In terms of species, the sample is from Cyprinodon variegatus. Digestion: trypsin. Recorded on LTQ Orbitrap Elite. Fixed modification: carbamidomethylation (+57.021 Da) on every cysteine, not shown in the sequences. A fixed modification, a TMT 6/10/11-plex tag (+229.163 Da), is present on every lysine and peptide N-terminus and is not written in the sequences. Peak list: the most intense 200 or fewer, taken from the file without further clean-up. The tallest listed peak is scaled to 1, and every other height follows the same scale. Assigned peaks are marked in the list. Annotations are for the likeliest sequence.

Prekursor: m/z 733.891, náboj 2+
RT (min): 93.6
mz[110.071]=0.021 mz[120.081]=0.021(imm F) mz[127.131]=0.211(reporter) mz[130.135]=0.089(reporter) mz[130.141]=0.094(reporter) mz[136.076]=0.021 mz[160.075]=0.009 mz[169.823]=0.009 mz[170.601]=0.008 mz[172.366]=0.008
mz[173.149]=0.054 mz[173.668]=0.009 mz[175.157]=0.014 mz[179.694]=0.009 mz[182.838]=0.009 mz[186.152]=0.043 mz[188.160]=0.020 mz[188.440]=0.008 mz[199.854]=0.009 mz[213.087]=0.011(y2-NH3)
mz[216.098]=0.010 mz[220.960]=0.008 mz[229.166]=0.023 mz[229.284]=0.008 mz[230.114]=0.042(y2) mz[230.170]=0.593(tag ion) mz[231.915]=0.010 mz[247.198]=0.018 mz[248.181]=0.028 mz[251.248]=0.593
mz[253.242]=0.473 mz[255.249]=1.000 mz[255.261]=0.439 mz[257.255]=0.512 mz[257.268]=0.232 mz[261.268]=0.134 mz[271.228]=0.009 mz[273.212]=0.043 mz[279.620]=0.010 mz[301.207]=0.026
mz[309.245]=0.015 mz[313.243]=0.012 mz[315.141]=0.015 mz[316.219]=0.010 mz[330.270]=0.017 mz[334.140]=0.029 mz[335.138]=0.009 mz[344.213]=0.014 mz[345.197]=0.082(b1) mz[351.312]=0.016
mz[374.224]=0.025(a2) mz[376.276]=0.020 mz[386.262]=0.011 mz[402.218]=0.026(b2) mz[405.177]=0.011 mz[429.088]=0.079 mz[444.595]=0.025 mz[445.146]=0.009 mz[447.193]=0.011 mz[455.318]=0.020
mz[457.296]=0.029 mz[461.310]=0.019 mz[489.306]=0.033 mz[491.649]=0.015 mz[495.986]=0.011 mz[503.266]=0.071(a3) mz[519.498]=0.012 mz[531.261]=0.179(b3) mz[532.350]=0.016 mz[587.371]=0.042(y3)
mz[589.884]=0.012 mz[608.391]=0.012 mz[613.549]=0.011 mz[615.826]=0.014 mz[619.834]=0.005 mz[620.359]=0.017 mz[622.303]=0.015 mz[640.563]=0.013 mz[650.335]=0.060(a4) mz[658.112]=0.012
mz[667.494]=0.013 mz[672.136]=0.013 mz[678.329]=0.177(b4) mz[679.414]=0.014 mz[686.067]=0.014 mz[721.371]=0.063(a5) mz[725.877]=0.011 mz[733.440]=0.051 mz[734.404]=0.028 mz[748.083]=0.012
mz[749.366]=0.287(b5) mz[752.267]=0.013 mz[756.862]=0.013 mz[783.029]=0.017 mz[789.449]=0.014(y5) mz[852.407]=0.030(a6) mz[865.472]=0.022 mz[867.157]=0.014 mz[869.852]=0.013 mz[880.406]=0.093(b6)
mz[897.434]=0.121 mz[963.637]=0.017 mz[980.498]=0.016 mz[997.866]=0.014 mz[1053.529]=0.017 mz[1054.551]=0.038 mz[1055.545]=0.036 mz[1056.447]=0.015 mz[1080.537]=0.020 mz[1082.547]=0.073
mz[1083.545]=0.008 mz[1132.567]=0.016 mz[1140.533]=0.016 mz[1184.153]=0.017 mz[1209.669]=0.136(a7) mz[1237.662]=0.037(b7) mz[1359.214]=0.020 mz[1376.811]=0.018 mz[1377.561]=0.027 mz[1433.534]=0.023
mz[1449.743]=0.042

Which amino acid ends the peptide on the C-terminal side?
N = asparagine.

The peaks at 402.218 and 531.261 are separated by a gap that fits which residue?
The residue matching the gap of 129.043 is glutamate (E), residue mass 129.043.

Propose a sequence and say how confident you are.
DGEFAMKPN - confident, 99%

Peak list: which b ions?
b1, b2, b3, b4, b5, b6 and b7.

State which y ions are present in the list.
y2, y3 and y5.